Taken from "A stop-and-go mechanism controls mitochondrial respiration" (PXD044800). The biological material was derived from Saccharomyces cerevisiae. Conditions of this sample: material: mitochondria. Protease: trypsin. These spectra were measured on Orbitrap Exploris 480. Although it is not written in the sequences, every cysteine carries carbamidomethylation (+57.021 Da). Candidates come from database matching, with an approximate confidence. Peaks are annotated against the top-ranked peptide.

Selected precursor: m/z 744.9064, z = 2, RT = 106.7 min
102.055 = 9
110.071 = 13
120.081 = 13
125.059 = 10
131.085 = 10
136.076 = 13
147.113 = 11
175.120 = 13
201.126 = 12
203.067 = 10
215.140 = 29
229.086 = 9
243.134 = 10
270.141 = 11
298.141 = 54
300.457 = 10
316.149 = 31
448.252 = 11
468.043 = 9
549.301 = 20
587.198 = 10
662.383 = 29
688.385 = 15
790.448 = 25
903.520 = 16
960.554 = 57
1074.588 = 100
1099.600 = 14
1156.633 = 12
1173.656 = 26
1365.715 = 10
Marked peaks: 175.120 (y1), 203.067 (b2), 215.140 (LT internal), 298.141 (b3-18), 316.149 (b3), 448.252 (y4), 549.301 (y5), 662.383 (y6), 790.448 (y7), 903.520 (y8), 960.554 (y9), 1074.588 (y10), 1156.633 (y11-17), 1173.656 (y11)
Suggested sequence: DSLVNGLQLTSVSR
Reliability: 99%
Competing matches: -
Modified residues: none | Precursor error: +2.6 ppm | Matched intensity: 70% | Cleavages seen: 10 of 13 | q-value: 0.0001 | Organism: Saccharomyces cerevisiae